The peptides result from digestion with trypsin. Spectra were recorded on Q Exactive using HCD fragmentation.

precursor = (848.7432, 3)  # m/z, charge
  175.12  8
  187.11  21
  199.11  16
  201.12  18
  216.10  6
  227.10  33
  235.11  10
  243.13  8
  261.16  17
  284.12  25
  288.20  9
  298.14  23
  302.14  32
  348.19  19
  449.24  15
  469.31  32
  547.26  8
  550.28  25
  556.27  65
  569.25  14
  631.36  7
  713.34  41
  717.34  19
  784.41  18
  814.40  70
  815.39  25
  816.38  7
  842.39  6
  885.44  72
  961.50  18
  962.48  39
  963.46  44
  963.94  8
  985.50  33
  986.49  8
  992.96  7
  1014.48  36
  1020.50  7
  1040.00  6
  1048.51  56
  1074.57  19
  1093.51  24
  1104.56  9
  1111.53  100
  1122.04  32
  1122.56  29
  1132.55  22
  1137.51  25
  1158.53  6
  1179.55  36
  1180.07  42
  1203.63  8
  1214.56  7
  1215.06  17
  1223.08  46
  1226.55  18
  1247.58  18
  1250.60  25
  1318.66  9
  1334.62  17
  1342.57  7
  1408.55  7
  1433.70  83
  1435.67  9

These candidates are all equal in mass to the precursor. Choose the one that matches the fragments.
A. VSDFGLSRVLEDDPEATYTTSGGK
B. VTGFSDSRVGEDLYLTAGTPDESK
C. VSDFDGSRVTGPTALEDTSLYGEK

A, namely VSDFGLSRVLEDDPEATYTTSGGK. b and y ions matched to peaks: 23 for A, 3 for B and 8 for C.

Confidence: 99%
Marked peaks:
y3	261.16
y4	348.19
y5	449.24
y6	550.28
y7	713.34
y8	814.40
y9	885.44
y10	1014.48
y11	1111.53
y11 2+	556.27
y12	1226.55
y18 2+	963.46
y21 2+	1122.04
y22 2+	1179.55
y23 2+	1223.08
b2	187.11
b3	302.14
b9	961.50
b11	1203.63
b12	1318.66
b13	1433.70
b13 2+	717.34
b19 2+	1048.51
y11-H2O	1093.51
y11-H2O 2+	547.26
y23-NH3 2+	1214.56
b3-H2O	284.12
b19-NH3 2+	1040.00
int(PE-CO)	199.11
int(LS)	201.12
int(PE)	227.10
int(LE)	243.13
int(PEA)	298.14
y23-NH3 2+ iso1	1215.06